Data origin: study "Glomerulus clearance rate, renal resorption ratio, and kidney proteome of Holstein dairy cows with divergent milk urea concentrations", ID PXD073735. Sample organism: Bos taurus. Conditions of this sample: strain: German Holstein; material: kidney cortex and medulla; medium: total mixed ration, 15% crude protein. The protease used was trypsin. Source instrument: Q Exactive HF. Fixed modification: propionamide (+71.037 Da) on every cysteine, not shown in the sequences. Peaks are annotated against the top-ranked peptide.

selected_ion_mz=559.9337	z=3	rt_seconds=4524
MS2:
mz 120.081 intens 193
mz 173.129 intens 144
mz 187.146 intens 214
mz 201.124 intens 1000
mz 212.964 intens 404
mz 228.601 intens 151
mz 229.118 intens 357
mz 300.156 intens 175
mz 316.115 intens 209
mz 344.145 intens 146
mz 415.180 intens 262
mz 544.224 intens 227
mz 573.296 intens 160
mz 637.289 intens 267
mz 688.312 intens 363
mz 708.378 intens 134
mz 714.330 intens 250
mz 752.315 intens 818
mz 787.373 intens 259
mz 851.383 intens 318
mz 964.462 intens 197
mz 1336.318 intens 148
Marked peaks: 201.124 [a2] | 229.118 [b2] | 300.156 [b3] | 316.115 [int. ADE] | 344.145 [int. DEV] | 415.180 [b4] | 544.224 [b5] | 637.289 [y5] | 688.312 [y6-CH4SO] | 714.330 [b7] | 752.315 [y6] | 851.383 [y7] | 964.462 [y8]
Proposed peptides:
* DLADEVALVDVM(+15.99)EDK (near certain, 99%)
Elemental formula: C70H116N16O29S; Calculated monoisotopic mass: 1676.7815 Da; Source protein: L-lactate dehydrogenase A chain (LDHA, P19858); Position in protein: 43-57; Observed mass: 1676.779 Da; Order not fixed by the main ion series: D1-L2, V6-A7, V11-K15